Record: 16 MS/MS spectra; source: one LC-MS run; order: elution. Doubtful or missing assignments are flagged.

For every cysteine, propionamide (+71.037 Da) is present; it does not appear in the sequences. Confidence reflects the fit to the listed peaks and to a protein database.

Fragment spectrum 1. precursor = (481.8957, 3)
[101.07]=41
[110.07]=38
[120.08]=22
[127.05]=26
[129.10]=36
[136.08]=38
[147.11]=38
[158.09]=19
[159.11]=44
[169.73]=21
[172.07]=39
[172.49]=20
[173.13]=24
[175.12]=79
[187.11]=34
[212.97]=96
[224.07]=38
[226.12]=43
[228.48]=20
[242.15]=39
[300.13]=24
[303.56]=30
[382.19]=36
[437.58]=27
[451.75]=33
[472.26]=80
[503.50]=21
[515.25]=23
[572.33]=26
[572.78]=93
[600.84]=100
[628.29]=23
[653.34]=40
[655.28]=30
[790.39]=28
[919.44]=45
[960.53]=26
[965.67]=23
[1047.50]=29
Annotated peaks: y8^2+ 572.78 | y3-18 472.26 | y1 175.12 | y6 919.44 | Imm-Q 101.07 | y4 653.34 | b2 172.07 | Imm-Y 136.08 | Imm-H 110.07 | y8^3+ 382.19 | internal-PQEHY 655.28 | y7 1047.50 | y5 790.39 | b3 300.13 | y9-17^2+ 628.29 | y7-18^2+ 515.25 | y1-17 158.09
First choice: NGQPQEHYW[Oxidation]LR
Certainty: 70%
Alternative assignments: n/a

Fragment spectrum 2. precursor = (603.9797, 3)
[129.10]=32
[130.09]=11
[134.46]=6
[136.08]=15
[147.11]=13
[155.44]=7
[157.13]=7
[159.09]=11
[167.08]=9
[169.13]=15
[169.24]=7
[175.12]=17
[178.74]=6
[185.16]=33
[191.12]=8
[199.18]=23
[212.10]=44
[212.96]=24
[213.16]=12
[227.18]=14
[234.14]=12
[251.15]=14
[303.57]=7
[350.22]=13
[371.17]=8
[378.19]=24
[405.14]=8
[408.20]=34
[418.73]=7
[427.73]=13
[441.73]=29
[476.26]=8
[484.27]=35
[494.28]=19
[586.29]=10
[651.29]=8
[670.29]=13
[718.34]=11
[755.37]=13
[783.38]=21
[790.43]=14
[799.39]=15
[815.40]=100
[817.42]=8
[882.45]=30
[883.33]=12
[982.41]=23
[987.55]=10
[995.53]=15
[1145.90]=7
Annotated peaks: y7 815.40 | y7^2+ 408.20 | a2 185.16 | y1-18 129.10 | b7 882.45 | b7^2+ 441.73 | y13^2+ 799.39 | b8 995.53 | y1 147.11 | b3 350.22 | b2 213.16 | y2 234.14 | Imm-W 159.09 | y6 718.34 | y1-17 130.09 | internal-PSW 371.17 | internal-DW[Dioxidation]A 405.14
First choice: VIHKDW[Dioxidation]ALPNPSWSK
Certainty: 85%
Alternative assignments: n/a
Mods: dioxidation on W6
Bonds covered: 7 of 14
Protein's organism: Bos taurus

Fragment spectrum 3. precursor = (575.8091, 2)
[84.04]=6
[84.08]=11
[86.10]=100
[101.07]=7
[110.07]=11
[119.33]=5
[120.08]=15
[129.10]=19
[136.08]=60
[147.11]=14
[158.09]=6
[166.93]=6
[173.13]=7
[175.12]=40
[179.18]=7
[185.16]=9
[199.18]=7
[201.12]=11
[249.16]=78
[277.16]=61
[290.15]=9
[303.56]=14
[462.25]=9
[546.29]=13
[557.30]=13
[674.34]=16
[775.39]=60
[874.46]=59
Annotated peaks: Imm-L/I 86.10 | a2 249.16 | b2 277.16 | Imm-Y 136.08 | y6 775.39 | y7 874.46 | y1 175.12 | y5 674.34 | y4 546.29 | internal-VT 201.12 | y2 290.15 | Imm-Q 101.07 | internal-VT-28 173.13 | y1-17 158.09 | Imm-Q-17 84.04
First choice: LYVTQE[Methyl]LDR
Certainty: 85%
Alternative assignments: n/a
Mods: methylation on E6
Bonds covered: 6 of 8
Protein's organism: Bos taurus

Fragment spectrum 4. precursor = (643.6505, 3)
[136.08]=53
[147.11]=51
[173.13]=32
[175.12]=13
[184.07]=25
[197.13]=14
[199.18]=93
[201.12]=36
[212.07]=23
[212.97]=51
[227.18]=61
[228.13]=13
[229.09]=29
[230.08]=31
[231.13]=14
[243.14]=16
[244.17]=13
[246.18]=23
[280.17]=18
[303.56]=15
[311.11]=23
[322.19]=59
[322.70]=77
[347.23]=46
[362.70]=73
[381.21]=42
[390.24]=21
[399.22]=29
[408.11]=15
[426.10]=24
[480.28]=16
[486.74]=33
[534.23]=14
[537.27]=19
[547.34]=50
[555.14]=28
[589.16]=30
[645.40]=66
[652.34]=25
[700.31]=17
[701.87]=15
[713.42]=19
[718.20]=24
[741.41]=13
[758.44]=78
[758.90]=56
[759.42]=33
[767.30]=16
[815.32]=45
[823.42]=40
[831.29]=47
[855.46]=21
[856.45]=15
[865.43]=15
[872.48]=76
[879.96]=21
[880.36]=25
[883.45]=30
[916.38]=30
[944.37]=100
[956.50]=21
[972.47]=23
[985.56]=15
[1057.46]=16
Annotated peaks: b7 944.37 | a2 199.18 | y7 758.44 | y6^2+ 322.70 | y8 872.48 | b2 227.18 | Imm-Y 136.08 | y1 147.11 | y5 547.34 | y3 347.23 | internal-SL 201.12 | internal-SL-28 173.13 | a7 916.38 | internal-YM[Oxidation]M[Dioxidation]D 589.16 | internal-NN 229.09 | internal-PSLT 399.22 | internal-M[Oxidation]M[Dioxidation]DE 555.14 | internal-M[Oxidation]M[Dioxidation]D 426.10 | y2 246.18 | internal-YM[Oxidation] 311.11 | b3 390.24 | y8-17 855.46 | b4 537.27 | b5 700.31 | b8 1057.46 | internal-EI 243.14 | y9 985.56 | internal-M[Dioxidation]DE 408.11 | y7-17 741.41 | internal-IN 228.13
First choice: ILYM[Oxidation]M[Dioxidation]DEINNPSLTVK
Certainty: 90%
Alternative assignments: n/a
Mods: oxidation on M4 and dioxidation on M5
Bonds covered: 12 of 15

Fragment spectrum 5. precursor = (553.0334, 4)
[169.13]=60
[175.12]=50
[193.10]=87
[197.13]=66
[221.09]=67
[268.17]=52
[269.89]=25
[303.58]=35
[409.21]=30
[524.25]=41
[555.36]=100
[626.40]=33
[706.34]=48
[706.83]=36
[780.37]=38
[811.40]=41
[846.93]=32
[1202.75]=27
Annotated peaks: a2 193.10 | b2 221.09 | internal-VP 197.13 | internal-VP-28 169.13 | internal-PVA 268.17 | y1 175.12 | y12^2+ 706.34 | y14^2+ 811.40 | y4 524.25 | y7 780.37 | y15^2+ 846.93
First choice: GYVPVAPICTDKINAADYAR via the M+1 peak
Certainty: 90%
Alternative assignments: n/a
Mods: only the fixed ones
Bonds covered: 7 of 19
Protein's organism: Bos taurus

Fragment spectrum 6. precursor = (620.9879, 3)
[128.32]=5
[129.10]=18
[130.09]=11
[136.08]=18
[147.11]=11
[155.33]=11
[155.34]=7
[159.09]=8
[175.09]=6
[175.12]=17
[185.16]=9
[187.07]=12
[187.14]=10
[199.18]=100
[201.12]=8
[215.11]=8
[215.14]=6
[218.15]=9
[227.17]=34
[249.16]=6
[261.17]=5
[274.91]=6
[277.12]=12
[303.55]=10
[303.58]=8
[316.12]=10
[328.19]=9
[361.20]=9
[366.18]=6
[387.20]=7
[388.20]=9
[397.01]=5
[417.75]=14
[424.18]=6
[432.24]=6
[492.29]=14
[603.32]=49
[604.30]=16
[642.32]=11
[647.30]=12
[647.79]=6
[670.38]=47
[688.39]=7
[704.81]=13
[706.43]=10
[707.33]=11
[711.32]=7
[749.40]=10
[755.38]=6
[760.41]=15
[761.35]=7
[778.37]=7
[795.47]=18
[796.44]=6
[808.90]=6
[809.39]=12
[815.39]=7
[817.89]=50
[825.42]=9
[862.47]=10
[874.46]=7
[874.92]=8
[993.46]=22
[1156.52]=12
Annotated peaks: a2 199.18 | y14^2+ 817.89 | b2 227.17 | y9 993.46 | Imm-Y 136.08 | y1-18 129.10 | y12^2+ 704.81 | y11^2+ 647.30 | y10 1156.52 | y1 147.11 | y6 707.33 | y1-17 130.09 | y2 218.15 | Imm-W 159.09 | y2-17 201.12 | y7 778.37 | y13^2+ 761.35
First choice: LIILDHYSQASEW[Oxidation]AAK
Certainty: 60%
Alternative assignments: n/a

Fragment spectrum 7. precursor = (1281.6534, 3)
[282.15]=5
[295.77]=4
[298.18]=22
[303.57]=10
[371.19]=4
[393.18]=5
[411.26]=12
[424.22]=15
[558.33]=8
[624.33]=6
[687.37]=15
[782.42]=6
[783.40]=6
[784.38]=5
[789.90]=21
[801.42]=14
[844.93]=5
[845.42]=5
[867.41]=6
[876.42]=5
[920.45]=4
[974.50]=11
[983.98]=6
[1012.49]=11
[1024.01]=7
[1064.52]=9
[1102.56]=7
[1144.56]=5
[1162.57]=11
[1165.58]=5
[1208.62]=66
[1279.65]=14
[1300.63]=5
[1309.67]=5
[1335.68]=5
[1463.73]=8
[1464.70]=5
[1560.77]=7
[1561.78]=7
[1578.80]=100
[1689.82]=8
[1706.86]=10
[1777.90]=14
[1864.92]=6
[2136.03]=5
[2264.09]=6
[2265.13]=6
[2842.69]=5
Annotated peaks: y15 1578.80 | y11 1208.62 | b3 298.18 | y15^2+ 789.90 | b6 687.37 | y3 424.22 | y17 1777.90 | b7 801.42 | y12 1279.65 | b4 411.26 | b18-18^2+ 974.50 | b10 1162.57 | y9 1012.49 | y16 1706.86 | b5 558.33 | y14-18 1463.73 | y16-17 1689.82 | b19-18^2+ 1024.01 | y5 624.33 | b17 1864.92 | b7-18 783.40 | b16^2+ 876.42 | y16-17^2+ 845.42 | y16-18^2+ 844.93 | b10-18 1144.56 | b7-17 784.38 | internal-PTTA 371.19
First choice: SPIIFENPTYSSKDTAITVAQPTTAPVTESATVYNK via the M+1 peak
Certainty: 90%
Alternative assignments: n/a
Mods: none
Bonds covered: 16 of 35
Protein's organism: Bos taurus

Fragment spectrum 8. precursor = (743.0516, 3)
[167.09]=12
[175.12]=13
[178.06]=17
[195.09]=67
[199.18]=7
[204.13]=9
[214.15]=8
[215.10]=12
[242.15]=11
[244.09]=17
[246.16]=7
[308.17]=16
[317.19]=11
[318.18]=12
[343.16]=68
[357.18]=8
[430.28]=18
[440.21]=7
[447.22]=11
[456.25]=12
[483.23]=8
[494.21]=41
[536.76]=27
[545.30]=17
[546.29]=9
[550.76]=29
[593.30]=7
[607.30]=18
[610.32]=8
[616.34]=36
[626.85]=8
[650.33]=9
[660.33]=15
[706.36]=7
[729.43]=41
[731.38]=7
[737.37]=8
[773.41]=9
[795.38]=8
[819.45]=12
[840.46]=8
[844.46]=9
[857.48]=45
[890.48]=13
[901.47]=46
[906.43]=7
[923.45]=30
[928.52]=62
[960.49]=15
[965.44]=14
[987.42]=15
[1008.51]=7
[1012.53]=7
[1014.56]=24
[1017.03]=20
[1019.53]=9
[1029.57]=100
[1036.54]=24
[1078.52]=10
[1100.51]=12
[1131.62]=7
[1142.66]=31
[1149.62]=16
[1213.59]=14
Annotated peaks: none made
First choice: no reliable match

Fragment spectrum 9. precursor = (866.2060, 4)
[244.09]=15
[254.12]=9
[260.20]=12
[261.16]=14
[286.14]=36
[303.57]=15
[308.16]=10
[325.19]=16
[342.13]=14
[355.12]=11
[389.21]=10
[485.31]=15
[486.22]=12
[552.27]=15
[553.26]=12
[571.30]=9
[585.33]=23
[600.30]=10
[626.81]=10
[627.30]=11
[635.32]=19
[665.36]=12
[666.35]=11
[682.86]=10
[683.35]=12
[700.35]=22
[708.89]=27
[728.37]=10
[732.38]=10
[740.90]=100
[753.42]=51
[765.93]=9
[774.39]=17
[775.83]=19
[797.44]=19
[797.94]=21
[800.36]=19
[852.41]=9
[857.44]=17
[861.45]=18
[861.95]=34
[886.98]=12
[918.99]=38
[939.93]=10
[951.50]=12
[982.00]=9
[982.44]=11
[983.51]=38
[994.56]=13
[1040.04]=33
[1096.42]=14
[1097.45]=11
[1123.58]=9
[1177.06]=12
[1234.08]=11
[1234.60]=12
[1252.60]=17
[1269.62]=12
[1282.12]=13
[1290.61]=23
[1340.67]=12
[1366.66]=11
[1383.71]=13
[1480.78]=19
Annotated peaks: y13^2+ 740.90 | y7 753.42 | y17^2+ 983.51 | y16^2+ 918.99 | y18^2+ 1040.04 | y13-64^2+ 708.89 | y5 585.33 | y14^2+ M+1 797.94 | y13 1480.78 | y14^2+ 797.44 | b12^2+ 635.32 | precursor-18^4+ 861.45 | b12-17 1252.60 | internal-PVQ 325.19 | internal-DQ 244.09 | b6-18 552.27 | y2 261.16 | b23-17^2+ 1282.12 | y12 1383.71 | b21^2+ 1177.06 | y17-64^2+ 951.50 | internal-LEDQ 486.22 | b7-18 665.36 | b13-17^2+ 683.35 | b6-17 553.26 | b12 1269.62 | y16-64^2+ 886.98 | b22^2+ 1234.08 | b7-17 666.35 | y3 389.21 | b13-18^2+ 682.86 | y13-17^2+ 732.38 | b12-17^2+ 626.81 | internal-PM[Oxidation]QNLK 728.37 | b11-17 1123.58 | b3-17 254.12 | b18-18^2+ 982.00
First choice: QAAEGILKAEEEILEDQLPM[Oxidation]QNLKPAPVQNK via the M+1 peak
Certainty: 90%
Alternative assignments: n/a
Mods: oxidation on M20
Bonds covered: 13 of 30
Protein's organism: Bos taurus

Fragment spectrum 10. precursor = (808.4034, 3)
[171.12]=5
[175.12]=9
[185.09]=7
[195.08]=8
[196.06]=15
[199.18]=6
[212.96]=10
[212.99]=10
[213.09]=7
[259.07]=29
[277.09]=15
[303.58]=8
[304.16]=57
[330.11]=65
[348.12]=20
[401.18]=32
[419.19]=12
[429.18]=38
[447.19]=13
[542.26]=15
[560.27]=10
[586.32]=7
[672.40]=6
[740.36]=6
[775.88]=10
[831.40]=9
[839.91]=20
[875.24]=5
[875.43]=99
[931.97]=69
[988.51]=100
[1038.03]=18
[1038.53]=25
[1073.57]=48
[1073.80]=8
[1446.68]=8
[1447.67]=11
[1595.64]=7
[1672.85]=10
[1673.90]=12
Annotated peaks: y17^2+ 988.51 | y15^2+ 875.43 | y16^2+ 931.97 | b3-18 330.11 | y2 304.16 | y19^2+ 1073.57 | b4-18 429.18 | b2-18 259.07 | y18^2+ M+1 1038.53 | y14^2+ 839.91 | b3 348.12 | y18^2+ 1038.03 | b2 277.09 | b5-18 542.26 | b4 447.19 | y3 419.19 | b5 560.27 | y13^2+ 775.88 | y1 175.12 | y14-17^2+ 831.40 | b2-64 213.09 | y12^2+ 740.36
First choice: EM[Oxidation]AVLIAQALQTINYGRDDER via the M+1 peak
Certainty: 99%
Alternative assignments: n/a
Mods: oxidation on M2
Bonds covered: 11 of 20
Protein's organism: Bos taurus

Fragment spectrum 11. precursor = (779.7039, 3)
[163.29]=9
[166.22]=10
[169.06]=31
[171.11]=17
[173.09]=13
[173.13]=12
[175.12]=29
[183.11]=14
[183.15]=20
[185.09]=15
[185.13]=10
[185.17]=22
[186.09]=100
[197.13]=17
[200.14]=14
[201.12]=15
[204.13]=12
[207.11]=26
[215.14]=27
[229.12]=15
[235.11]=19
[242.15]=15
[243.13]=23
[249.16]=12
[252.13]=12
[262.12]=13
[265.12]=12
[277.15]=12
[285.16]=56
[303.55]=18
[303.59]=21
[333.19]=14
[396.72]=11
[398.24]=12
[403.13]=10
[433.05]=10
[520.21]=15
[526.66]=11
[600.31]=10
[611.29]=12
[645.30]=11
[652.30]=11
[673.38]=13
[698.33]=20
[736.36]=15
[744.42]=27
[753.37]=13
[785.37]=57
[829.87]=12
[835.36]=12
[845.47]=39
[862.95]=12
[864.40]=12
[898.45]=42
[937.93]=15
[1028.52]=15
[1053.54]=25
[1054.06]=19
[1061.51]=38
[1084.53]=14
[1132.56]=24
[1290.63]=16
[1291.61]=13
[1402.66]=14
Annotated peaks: b2 186.09 | y6 785.37 | b3 285.16 | y7 898.45 | y8 1061.51 | b2-17 169.06 | y9 1132.56 | y5 698.33 | y11 1290.63 | y2 333.19 | b4 398.24
First choice: GQVIDASM[Oxidation]VEGTAYLSSFMWK via the M+1 peak
Certainty: 99%
Alternative assignments: n/a
Mods: oxidation on M8
Bonds covered: 10 of 20

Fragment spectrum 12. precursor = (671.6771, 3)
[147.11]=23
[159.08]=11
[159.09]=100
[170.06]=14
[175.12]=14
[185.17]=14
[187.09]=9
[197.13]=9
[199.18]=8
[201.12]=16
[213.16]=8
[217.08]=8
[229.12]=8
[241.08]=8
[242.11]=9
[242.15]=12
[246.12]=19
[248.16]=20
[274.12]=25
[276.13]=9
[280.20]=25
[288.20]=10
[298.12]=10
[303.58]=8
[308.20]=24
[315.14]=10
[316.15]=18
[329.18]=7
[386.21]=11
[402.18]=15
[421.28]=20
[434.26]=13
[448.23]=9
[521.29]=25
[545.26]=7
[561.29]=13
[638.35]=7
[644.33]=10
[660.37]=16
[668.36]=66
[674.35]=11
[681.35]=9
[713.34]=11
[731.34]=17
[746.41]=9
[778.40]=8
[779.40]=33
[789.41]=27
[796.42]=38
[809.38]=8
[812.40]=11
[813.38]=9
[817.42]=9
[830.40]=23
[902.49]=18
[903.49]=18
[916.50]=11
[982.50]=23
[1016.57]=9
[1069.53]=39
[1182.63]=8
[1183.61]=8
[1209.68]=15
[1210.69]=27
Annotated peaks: Imm-W 159.09 | y6 668.36 | y9 1069.53 | y7 796.42 | y7-17 779.40 | b2 274.12 | y5 521.29 | b7 830.40 | y8 982.50 | y1 147.11 | y2 248.16 | a2 246.12 | internal-SEV 316.15 | b6 731.34 | internal-LS 201.12 | b3 402.18 | internal-VL-28 185.17 | y4 434.26 | internal-QL 242.15 | b6-18 713.34 | b7-18 812.40 | internal-WQ 315.14 | internal-QF 276.13 | b7-17 813.38 | y10 1182.63 | internal-EV 229.12 | internal-VL 213.16 | internal-SE 217.08 | y7-18 778.40 | internal-SQL 329.18
First choice: WSQLSEVLSWQFSSVTK via the M+1 peak
Certainty: 99%
Alternative assignments: n/a
Mods: none
Bonds covered: 12 of 16
Protein's organism: Bos taurus

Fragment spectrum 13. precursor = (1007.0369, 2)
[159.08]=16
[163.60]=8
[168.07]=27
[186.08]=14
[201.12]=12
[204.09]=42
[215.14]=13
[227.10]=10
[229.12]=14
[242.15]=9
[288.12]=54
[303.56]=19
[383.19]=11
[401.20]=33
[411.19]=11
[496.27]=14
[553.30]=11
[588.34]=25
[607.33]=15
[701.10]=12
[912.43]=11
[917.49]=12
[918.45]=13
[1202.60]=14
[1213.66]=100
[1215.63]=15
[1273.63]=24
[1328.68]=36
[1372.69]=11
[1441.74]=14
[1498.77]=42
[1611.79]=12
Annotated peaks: y11 1213.66 | b3 288.12 | y14 1498.77 | y12 1328.68 | b4 401.20 | y5 588.34 | b2 159.08 | y11^2+ 607.33 | y13 1441.74 | internal-LD 229.12 | b5-18 496.27 | internal-LT 215.14 | internal-LD-28 201.12 | y8 917.49 | b6-18 553.30 | b4-18 383.19 | internal-QL 242.15
First choice: SAELLGLDPAQLTDALTQR via the M+1 peak
Certainty: 99%
Alternative assignments: n/a
Mods: none
Bonds covered: 9 of 18
Protein's organism: Bos taurus

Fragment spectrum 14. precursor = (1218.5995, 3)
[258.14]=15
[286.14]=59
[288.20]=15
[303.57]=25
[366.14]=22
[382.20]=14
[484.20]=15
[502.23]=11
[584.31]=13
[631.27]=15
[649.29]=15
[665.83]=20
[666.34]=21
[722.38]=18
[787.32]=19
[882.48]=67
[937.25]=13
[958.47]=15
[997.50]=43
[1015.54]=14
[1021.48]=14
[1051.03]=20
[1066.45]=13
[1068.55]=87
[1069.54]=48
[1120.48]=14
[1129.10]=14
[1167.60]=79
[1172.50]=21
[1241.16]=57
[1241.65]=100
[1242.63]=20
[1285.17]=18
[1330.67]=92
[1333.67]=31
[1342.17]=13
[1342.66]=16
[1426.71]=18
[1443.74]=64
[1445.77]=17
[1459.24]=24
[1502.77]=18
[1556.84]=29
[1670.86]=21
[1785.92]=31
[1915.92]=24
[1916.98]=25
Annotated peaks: y22^2+ 1241.65 | y11 1330.67 | y9 1068.55 | y10 1167.60 | y7 882.48 | y12 1443.74 | b3 286.14 | y8 997.50 | y24-17^2+ 1333.67 | y15 1785.92 | y13 1556.84 | y16 1916.98 | y26^2+ 1459.24 | y11^2+ M+1 666.34 | y14 1670.86 | y11^2+ 665.83 | y18^2+ 1051.03 | y23^2+ 1285.17 | y12^2+ 722.38 | y12-17 1426.71 | y27^2+ 1502.77 | b6-18 631.27 | y2 288.20 | b6 649.29 | a3 258.14 | y20^2+ 1129.10 | y17^2+ 1015.54 | b10-18 1066.45 | y24^2+ 1342.17 | y10^2+ 584.31 | b5-18 502.23
First choice: DGIFSESSFNSPQGVAIMN[Deamidated]NIIYVADTENHLIR via the M+1 peak
Certainty: 65%
Alternative assignments: DGIFSESSFNSPQGVAIMNN[Deamidated]IIYVADTENHLIR via the M+1 peak [25%]
Protein's organism: Bos taurus

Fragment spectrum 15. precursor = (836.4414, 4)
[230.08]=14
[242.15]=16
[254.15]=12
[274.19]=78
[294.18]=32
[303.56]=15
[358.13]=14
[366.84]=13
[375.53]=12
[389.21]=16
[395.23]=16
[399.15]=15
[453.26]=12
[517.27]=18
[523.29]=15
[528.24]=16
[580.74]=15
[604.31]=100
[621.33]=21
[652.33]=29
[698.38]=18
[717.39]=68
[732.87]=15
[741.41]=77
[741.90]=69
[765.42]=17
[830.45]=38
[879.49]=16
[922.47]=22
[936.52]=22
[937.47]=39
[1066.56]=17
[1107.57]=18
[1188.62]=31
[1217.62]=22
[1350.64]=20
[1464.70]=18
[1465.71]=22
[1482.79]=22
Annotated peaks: y5 604.31 | y2 274.19 | y14^2+ 741.41 | y6 717.39 | b9 937.47 | internal-PPV 294.18 | y11 1188.62 | b13-18 1217.62 | b15 M+1 1465.71 | b14 1350.64 | y4 517.27 | b15 1464.70 | b11 1107.57 | internal-PPVT 395.23 | y3 389.21 | internal-PPVTGA 523.29 | b4 399.15 | internal-DN 230.08 | internal-GADN 358.13
First choice: DGPEPTQLVGLGADNPLLAPPVTGAELLSQDVR via the M+3 peak
Certainty: 85%
Alternative assignments: n/a
Mods: none
Bonds covered: 12 of 32
Protein's organism: Bos taurus

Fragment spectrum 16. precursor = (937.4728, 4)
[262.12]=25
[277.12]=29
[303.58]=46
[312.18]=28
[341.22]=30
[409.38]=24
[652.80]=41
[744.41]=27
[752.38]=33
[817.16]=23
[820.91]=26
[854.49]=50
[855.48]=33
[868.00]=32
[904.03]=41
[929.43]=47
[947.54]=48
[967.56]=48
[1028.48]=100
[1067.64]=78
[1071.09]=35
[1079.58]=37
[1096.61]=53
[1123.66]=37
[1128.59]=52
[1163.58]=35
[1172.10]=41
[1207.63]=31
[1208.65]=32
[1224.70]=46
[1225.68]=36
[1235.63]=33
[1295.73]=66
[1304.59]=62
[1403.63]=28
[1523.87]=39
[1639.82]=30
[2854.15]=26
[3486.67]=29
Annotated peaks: b9 1028.48 | y12 1295.73 | b11 1304.59 | y7 854.49 | y8 967.56 | y18^2+ 947.54 | b8 929.43 | y11 1224.70 | b11^2+ 652.80 | y17^2+ 904.03 | y14 1523.87 | y10 1123.66 | internal-FE 277.12 | y2 312.18
First choice: DLQEDKEAVFEVSDTM[Oxidation]SAVLQ[Deamidated]VATGVISTLQIHR
Certainty: 85%
Alternative assignments: n/a
Mods: oxidation on M16 and deamidation on Q21
Bonds covered: 12 of 33
Protein's organism: Bos taurus

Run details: In terms of species, the sample is from Bos taurus. Recorded for this sample: strain: German Holstein; material: kidney cortex and medulla; medium: total mixed ration, 15% crude protein. The proteins underwent trypsin digestion. Spectra from Q Exactive HF.